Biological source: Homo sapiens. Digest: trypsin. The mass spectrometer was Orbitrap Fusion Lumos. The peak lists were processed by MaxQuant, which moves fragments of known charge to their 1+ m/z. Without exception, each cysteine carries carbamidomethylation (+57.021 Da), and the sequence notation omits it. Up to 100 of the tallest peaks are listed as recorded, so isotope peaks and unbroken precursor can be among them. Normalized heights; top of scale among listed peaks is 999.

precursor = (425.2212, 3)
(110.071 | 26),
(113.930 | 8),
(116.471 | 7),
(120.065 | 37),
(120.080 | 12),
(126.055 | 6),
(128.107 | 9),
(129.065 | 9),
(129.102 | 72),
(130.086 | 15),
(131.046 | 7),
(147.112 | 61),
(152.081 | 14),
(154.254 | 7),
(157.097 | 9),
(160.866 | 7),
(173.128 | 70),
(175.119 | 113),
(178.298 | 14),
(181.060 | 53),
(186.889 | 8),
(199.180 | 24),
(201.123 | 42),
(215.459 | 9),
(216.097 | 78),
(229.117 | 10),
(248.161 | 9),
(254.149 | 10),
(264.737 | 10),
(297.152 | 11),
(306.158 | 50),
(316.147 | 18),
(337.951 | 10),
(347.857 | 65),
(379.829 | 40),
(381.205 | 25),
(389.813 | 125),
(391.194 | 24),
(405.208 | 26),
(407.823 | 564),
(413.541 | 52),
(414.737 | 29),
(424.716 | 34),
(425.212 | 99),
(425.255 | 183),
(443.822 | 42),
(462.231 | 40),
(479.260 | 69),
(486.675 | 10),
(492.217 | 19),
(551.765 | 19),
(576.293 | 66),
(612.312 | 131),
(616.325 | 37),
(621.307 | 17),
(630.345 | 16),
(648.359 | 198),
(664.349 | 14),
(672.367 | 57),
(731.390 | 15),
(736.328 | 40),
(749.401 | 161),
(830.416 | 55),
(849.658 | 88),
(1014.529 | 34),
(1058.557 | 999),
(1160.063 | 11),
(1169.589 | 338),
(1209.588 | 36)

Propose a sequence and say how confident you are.
SQTERPLATDR
Probability correct: 0.99
Also possible: none in contention

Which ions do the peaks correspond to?
ion	m/z
y1	175.119
b2	216.097
y3	391.194
y7 2+	414.737
y4	462.231
y8 2+	479.260
y6	672.367
y9	1058.557
y10-NH3	1169.589

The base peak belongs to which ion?
m/z 1058.557, ion y9, the last 9 residues (TERPLATDR), charge 1+.

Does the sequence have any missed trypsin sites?
None.

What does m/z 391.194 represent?
m/z 391.194: y3, the last 3 residues (TDR), charge 1+.

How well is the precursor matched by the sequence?
The expected m/z is 425.2214, making the error -0.4 ppm.